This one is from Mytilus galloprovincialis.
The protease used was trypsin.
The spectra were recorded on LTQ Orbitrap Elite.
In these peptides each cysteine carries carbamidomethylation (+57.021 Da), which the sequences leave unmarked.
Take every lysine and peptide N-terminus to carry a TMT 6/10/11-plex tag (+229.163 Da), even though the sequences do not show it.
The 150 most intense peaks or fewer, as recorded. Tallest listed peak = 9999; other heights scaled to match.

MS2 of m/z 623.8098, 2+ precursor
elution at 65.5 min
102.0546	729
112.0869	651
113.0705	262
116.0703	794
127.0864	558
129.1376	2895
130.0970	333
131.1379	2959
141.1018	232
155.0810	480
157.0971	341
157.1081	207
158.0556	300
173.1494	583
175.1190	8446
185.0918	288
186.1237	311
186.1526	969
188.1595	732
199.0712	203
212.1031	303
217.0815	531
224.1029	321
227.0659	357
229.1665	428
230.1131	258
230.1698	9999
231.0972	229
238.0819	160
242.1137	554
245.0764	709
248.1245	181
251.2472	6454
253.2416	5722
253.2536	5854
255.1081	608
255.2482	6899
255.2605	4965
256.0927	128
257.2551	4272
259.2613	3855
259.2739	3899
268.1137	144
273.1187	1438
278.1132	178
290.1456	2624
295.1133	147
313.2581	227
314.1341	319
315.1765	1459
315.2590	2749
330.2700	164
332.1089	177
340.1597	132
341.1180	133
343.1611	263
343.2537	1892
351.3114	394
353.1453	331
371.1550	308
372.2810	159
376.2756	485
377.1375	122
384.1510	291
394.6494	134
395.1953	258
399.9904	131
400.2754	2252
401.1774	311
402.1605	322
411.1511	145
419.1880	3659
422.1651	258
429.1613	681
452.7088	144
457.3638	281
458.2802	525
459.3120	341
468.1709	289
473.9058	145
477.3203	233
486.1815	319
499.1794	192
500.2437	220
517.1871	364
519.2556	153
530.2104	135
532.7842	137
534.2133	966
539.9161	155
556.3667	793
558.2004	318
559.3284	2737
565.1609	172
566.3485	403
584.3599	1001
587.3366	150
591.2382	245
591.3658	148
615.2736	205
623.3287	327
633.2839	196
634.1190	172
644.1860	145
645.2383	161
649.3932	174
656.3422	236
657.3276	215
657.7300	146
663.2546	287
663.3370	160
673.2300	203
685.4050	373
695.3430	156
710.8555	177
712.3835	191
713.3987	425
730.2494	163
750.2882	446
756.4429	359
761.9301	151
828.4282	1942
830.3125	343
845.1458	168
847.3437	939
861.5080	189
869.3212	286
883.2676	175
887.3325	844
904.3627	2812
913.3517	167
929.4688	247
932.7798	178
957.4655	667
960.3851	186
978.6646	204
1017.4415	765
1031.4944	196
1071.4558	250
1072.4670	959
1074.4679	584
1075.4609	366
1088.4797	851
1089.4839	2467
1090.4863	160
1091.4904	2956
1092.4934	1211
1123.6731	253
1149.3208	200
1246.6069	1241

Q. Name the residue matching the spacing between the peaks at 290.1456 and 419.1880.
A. Gap 129.0424: glutamate (E), residue mass 129.0426.

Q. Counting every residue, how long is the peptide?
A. Residue count: 9.

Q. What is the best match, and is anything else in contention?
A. LGPSEDEDR
Certainty: 0.99
Lower-ranked matches: none found

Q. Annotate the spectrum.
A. 102.0546 imm(E), 112.0869 imm(R-NH3), 129.1376 tag reporter, 131.1379 tag reporter, 157.1081 y1-H2O, 175.1190 y1, 224.1029 GPS-H2O internal, 230.1698 intact tag, 242.1137 GPS internal, 273.1187 y2-NH3, 290.1456 y2, 314.1341 PSE internal, 315.2590 a1, 332.1089 SED internal, 343.2537 b1, 371.1550 GPSE internal, 372.2810 a2, 400.2754 b2, 401.1774 y3-H2O, 402.1605 y3-NH3, 419.1880 y3, 429.1613 PSED internal, 517.1871 y4-NH3, 534.2133 y4, 556.3667 a4, 558.2004 PSEDE internal, 566.3485 b4-H2O, 584.3599 b4, 663.2546 y5, 673.2300 PSEDED internal, 685.4050 a5, 713.3987 b5, 750.2882 y6, 828.4282 b6, 830.3125 y7-NH3, 847.3437 y7, 887.3325 y8-NH3, 904.3627 y8, 957.4655 b7, 1246.6069 p

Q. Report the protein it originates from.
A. TNF ligand-like 2 (MGAL_10B025529, A0A0C5PT97), residues 117 to 125.

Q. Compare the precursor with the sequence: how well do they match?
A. Theoretical m/z = 623.8093, thus error = +0.8 ppm.

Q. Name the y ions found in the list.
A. y1, y2, y3, y4, y5, y6, y7 and y8.